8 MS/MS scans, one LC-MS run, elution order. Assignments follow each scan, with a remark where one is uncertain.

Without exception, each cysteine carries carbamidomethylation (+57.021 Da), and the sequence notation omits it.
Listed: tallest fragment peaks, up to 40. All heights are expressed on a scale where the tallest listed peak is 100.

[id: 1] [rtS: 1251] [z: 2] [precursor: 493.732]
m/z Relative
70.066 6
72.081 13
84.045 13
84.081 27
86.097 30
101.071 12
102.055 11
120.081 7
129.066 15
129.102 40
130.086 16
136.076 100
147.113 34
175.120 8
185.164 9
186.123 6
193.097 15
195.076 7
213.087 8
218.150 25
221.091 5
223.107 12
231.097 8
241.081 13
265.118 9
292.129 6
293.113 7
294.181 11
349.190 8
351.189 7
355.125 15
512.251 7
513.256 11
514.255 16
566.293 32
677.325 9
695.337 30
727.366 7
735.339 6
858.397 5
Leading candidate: AGYQGDTFK
Chance of being right: 95%
Chemical formula: C44H63N11O15 | Backbone bonds with an ion: 4 of 8
What each peak is: [(147.113, "y1"), (294.181, "y2"), (695.337, "y6"), (858.397, "y7"), (129.066, "b2"), (292.129, "b3"), (129.102, "y1-H2O"), (130.086, "y1-NH3"), (677.325, "y6-H2O"), (101.071, "a2"), (84.045, "Q-NH3 immonium"), (84.081, "K-NH3 immonium"), (120.081, "F immonium"), (136.076, "Y immonium")]

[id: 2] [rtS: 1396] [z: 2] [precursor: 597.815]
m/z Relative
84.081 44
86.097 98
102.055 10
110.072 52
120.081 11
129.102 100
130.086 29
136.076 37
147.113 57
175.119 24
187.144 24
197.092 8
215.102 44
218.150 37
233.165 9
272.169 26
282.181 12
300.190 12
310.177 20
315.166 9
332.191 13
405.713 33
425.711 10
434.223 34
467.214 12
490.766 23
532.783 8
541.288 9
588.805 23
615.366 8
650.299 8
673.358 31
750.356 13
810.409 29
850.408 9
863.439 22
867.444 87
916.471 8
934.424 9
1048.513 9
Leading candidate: (+42.01)-ATIGHNNLNAK
Chance of being right: 99%
Chemical formula: C50H83N17O17 | Backbone bonds with an ion: 9 of 10
What each peak is: [(147.113, "y1"), (218.150, "y2"), (332.191, "y3"), (673.358, "y6"), (810.409, "y7"), (405.713, "y7^2+"), (867.444, "y8"), (434.223, "y8^2+"), (490.766, "y9^2+"), (541.288, "y10^2+"), (215.102, "b2"), (750.356, "b7"), (863.439, "b8"), (1048.513, "b10"), (129.102, "y1-H2O"), (130.086, "y1-NH3"), (315.166, "y3-NH3"), (850.408, "y8-NH3"), (425.711, "y8-NH3^2+"), (532.783, "y10-NH3^2+"), (197.092, "b2-H2O"), (310.177, "b3-H2O"), (300.190, "a3"), (588.805, "parent-H2O^2+"), (84.081, "K-NH3 immonium"), (86.097, "L/I immonium"), (110.072, "H immonium")]

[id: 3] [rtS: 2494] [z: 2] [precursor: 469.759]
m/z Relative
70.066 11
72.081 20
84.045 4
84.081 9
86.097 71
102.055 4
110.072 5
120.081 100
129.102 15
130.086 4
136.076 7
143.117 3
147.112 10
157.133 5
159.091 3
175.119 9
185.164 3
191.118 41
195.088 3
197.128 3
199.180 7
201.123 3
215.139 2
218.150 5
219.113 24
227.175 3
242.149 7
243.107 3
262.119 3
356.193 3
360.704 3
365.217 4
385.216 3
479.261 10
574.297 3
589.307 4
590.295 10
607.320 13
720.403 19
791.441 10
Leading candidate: FALQNFAK
Chance of being right: 50%
Other candidates: FAIQNFAK (confidence 50%)
What each peak is (best match): [(147.112, "y1"), (218.150, "y2"), (365.217, "y3"), (479.261, "y4"), (607.320, "y5"), (720.403, "y6"), (360.704, "y6^2+"), (791.441, "y7"), (219.113, "b2"), (574.297, "b5"), (129.102, "y1-H2O"), (130.086, "y1-NH3"), (201.123, "y2-NH3"), (590.295, "y5-NH3"), (191.118, "a2"), (242.149, "internal LQ"), (243.107, "internal QN"), (262.119, "internal NF"), (356.193, "internal LQN"), (84.045, "Q-NH3 immonium"), (84.081, "K-NH3 immonium"), (86.097, "L/I immonium"), (120.081, "F immonium")]

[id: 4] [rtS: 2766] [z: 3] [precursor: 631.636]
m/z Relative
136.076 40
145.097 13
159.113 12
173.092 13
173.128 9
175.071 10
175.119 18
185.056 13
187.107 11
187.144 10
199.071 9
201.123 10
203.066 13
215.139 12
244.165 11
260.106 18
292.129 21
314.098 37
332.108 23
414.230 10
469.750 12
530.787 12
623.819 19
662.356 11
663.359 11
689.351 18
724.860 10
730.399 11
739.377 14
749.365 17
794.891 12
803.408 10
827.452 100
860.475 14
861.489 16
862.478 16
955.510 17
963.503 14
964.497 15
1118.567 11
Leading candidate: DSEIAMGAYQPFH(+15.99)LAAR
Chance of being right: 98%
Chemical formula: C83H125N23O26S | Backbone bonds with an ion: 9 of 16
What each peak is: [(175.119, "y1"), (730.399, "y6"), (827.452, "y7"), (414.230, "y7^2+"), (955.510, "y8"), (1118.567, "y9"), (623.819, "y11^2+"), (724.860, "y13^2+"), (203.066, "b2"), (332.108, "b3"), (469.750, "y8-NH3^2+"), (185.056, "b2-H2O"), (314.098, "b3-H2O"), (175.071, "a2"), (260.106, "internal AMG"), (292.129, "internal YQ"), (136.076, "Y immonium")]

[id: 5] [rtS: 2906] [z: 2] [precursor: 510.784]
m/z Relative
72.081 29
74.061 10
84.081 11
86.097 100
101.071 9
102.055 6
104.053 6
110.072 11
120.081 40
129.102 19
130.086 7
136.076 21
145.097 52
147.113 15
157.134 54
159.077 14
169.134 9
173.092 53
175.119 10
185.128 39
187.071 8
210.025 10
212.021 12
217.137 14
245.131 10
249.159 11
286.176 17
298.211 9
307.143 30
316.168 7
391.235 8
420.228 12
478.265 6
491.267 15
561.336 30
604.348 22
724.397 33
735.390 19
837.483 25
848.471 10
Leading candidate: TALMLALCK
Chance of being right: 99%
Chemical formula: C44H81N11O12S2 | Backbone bonds with an ion: 7 of 8
What each peak is: [(147.113, "y1"), (307.143, "y2"), (420.228, "y3"), (491.267, "y4"), (604.348, "y5"), (735.390, "y6"), (848.471, "y7"), (173.092, "b2"), (286.176, "b3"), (129.102, "y1-H2O"), (130.086, "y1-NH3"), (74.061, "a1"), (145.097, "a2"), (157.134, "internal AL-CO"), (185.128, "internal AL"), (217.137, "internal LM-CO"), (245.131, "internal LM"), (298.211, "internal LAL"), (316.168, "internal ALM"), (84.081, "K-NH3 immonium"), (86.097, "L/I immonium"), (104.053, "M immonium")]

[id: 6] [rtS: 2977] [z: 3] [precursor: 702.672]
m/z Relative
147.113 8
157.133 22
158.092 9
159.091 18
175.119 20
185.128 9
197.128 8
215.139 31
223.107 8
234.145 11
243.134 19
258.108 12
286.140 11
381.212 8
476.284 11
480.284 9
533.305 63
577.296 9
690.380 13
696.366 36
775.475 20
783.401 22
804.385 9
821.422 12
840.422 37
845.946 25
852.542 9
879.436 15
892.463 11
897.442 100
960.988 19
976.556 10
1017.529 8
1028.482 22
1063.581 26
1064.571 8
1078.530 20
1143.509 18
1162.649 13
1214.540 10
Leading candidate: YKDGILMAADMGGSYGSTLR
Chance of being right: 99%
Chemical formula: C90H144N24O30S2 | Backbone bonds with an ion: 13 of 19
What each peak is: [(175.119, "y1"), (476.284, "y4"), (533.305, "y5"), (696.366, "y6"), (783.401, "y7"), (840.422, "y8"), (897.442, "y9"), (1028.482, "y10"), (1143.509, "y11"), (1214.540, "y12"), (577.296, "b5"), (690.380, "b6"), (821.422, "b7"), (892.463, "b8"), (1078.530, "b10"), (158.092, "y1-NH3"), (879.436, "y9-H2O"), (804.385, "b7-NH3"), (197.128, "internal TL-H2O"), (215.139, "internal TL"), (258.108, "internal AAD"), (286.140, "internal DGI")]

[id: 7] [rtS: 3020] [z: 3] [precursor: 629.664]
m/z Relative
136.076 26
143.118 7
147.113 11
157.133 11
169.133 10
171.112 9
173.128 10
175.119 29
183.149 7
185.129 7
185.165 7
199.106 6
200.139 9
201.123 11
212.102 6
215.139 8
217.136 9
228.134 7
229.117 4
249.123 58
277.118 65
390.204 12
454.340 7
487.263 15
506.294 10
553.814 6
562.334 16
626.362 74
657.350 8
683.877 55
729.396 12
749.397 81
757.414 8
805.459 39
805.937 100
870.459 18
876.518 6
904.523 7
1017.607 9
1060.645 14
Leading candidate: FELMDGAPVRGESIPIR
Chance of being right: 90%
Chemical formula: C83H135N23O25S | Backbone bonds with an ion: 7 of 16
What each peak is: [(175.119, "y1"), (562.334, "y10^2+"), (626.362, "y12^2+"), (683.877, "y13^2+"), (749.397, "y14^2+"), (805.937, "y15^2+"), (870.459, "y16^2+"), (277.118, "b2"), (390.204, "b3"), (553.814, "y10-NH3^2+"), (249.123, "a2"), (173.128, "internal SI-CO"), (201.123, "internal SI")]

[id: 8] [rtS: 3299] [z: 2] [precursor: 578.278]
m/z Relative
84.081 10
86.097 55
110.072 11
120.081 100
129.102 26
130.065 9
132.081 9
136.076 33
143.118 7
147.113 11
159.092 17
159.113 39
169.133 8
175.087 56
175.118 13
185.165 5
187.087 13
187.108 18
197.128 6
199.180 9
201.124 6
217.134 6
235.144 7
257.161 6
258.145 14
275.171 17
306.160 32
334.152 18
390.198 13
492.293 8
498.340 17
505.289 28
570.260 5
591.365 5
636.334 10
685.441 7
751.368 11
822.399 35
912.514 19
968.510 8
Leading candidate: FWADFVDQK
Chance of being right: 99%
Chemical formula: C56H74N12O15 | Backbone bonds with an ion: 6 of 8
What each peak is: [(147.113, "y1"), (275.171, "y2"), (390.198, "y3"), (636.334, "y5"), (751.368, "y6"), (822.399, "y7"), (334.152, "b2"), (129.102, "y1-H2O"), (257.161, "y2-H2O"), (258.145, "y2-NH3"), (306.160, "a2"), (84.081, "K-NH3 immonium"), (120.081, "F immonium"), (159.092, "W immonium")]

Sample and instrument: Proteins were cut into peptides with trypsin. Instrument: Q Exactive HF.